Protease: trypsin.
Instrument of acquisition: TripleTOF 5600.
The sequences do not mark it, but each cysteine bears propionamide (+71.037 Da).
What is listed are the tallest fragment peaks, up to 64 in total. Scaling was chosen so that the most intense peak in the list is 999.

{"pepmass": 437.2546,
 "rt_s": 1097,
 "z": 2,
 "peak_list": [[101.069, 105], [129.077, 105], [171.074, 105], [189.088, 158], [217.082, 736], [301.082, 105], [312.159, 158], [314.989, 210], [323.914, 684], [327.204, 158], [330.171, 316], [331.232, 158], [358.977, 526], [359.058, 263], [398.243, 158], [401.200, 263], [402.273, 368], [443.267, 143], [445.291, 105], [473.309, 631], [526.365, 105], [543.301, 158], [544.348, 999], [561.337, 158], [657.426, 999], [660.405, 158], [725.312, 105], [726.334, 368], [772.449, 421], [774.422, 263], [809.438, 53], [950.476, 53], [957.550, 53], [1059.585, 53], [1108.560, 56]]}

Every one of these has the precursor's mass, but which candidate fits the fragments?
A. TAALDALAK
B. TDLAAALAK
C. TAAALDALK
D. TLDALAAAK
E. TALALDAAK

B, peptide TDLAAALAK.

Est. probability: 99%
Fragment matches: {"y6": 544.348, "y7": 657.426, "b2": 217.082, "y5": 473.309, "y8": 772.449, "y4": 402.273, "b3": 330.171, "b4": 401.200, "a2": 189.088, "b3-H2O": 312.159, "internal LAAA": 327.204, "y3": 331.232}